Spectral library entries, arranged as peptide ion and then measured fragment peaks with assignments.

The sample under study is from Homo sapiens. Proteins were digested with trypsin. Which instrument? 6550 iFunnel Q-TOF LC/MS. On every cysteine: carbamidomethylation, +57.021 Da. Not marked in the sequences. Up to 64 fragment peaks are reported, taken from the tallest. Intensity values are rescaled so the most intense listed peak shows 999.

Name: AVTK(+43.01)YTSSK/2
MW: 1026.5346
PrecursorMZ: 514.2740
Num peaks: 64
110.072 131
127.085 237
130.084 189 y1-NH3
143.115 452 a2
157.057 106
171.112 581 b2
172.111 81
181.069 125
230.146 53
231.075 57
234.146 49 y2
235.137 120
272.161 134 b3
273.124 128
273.162 144
299.171 210
321.174 210 y3
325.186 125
364.007 50
422.233 108
423.222 151
424.648 51
425.247 84 b4-H2O
429.220 999 y7++
450.217 73
468.213 104
478.563 44
478.761 51 y8++
479.247 145
482.695 63
483.758 205
484.272 404
490.208 244
491.694 235
492.768 496
496.253 201
497.249 142
497.742 79
502.952 102
505.268 217 precursor-H2O++
505.762 484 precursor-NH3++
505.827 79
506.046 126
512.286 49
512.317 70
517.145 116
521.250 55
578.333 81
585.281 364 y5
606.318 72 b5
641.844 65
691.345 99
739.353 209 y6-NH3
741.359 121
744.430 77
756.384 110 y6
814.432 68
838.425 45
840.402 149 y7-NH3
857.434 586 y7
857.566 66
897.416 80
915.406 69
1027.471 65
Confidence: very likely

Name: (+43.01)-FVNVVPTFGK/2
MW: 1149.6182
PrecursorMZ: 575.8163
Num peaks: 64
104.053 181
128.054 329
129.101 185 y1-H2O
163.087 668 a1
191.081 964 b1
200.137 161
201.122 200
215.116 138
219.149 457
229.119 357
242.109 230
260.121 318
279.107 247
284.144 173
285.193 274
305.653 287
328.166 346
334.159 155
351.204 219 y3
364.152 133
365.217 188 y7-H2O++
367.196 160
387.170 141 b3-NH3
404.190 544 b3
404.229 246
405.201 312
425.173 220
427.962 222
448.165 272
452.726 185
472.593 238
472.822 241
482.606 141
495.108 434
503.253 202
507.195 164
518.848 309
519.253 246
520.210 165
529.283 149
535.407 236
545.295 197
549.303 999 y5
549.770 306
554.315 245
554.812 527
561.227 200
564.763 276
567.294 287
569.614 262
648.371 759 y6
655.891 199
666.173 369
685.342 145
692.434 223
695.346 234
721.804 136
740.370 279
741.890 140
747.433 422 y7
861.482 446 y8
923.500 213
927.340 216
960.552 178 y9
Confidence: very likely

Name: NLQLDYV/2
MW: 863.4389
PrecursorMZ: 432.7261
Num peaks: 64
101.071 603 immonium Q
113.070 145
118.085 999 y1
136.075 643 immonium Y
139.110 88
147.112 296
166.085 80
167.081 85
200.136 187 a2
202.120 151
227.172 72
228.133 159 b2
251.100 113
264.121 63
265.153 143
281.150 328 y2
282.143 80
284.174 121
316.842 74
328.195 99 a3
332.161 99
332.194 98
337.184 135
355.893 163
356.190 263 b3
357.176 214 int(QLD)
378.163 120 y3-H2O
393.133 68
394.154 153
408.222 88
411.139 153
424.223 133
430.526 66
435.223 57
469.273 143 b4
470.268 78
476.244 95
477.189 178
489.190 89
491.245 142 y4-H2O
506.222 157
520.237 166 int(QLDY)
523.323 94
549.295 102
568.276 74
580.343 104
583.835 167
584.299 891 b5
592.232 74
592.843 65
597.400 73
602.281 82
619.257 72
641.344 61
685.315 115
687.382 74
701.357 110
703.348 127
730.334 68 b6-NH3
730.423 65
747.364 168 b6
760.383 66
798.815 80
827.297 90
Confidence: very likely